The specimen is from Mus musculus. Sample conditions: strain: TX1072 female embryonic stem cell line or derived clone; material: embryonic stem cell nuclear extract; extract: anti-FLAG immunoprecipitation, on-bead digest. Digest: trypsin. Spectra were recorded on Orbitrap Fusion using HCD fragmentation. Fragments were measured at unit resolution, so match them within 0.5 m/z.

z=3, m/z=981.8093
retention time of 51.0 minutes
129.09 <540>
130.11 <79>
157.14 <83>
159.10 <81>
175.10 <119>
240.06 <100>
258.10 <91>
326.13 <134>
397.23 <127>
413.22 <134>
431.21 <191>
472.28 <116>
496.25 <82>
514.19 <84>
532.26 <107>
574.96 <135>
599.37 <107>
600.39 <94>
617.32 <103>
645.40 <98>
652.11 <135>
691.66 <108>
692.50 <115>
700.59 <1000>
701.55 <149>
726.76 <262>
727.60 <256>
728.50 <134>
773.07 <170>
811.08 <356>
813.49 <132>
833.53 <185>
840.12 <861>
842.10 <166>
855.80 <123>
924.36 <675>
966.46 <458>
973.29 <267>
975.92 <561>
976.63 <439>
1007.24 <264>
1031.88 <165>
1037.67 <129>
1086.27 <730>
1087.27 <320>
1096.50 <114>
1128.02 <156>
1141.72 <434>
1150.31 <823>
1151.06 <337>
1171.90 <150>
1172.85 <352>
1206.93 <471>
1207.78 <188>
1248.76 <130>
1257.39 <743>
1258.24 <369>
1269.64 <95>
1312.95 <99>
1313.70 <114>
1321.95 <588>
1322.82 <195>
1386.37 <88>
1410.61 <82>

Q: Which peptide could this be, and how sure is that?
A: (ac)-MKETIQGTGSWGPEPPGPGTTYSNPRR (confidence 98%)

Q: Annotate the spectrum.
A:
* 700.59 = y13^2
* 1150.31 = y22^2
* 1257.39 = y24^2
* 1086.27 = y21^2
* 924.36 = y26^3
* 1321.95 = y25^2
* 1206.93 = y23^2
* 966.46 = b19-H2O^2
* 1007.24 = y19^2
* 431.21 = b3
* 773.07 = b14^2
* 842.10 = y16^2
* 574.96 = y10^2
* 652.11 = y12^2
* 413.22 = b3-H2O
* 813.49 = y15^2 or b7-NH3
* 175.10 = y1
* 532.26 = b4
* 617.32 = a5
* 645.40 = b5
* 514.19 = b4-H2O
* 157.14 = y1-H2O
* 159.10 = imm. W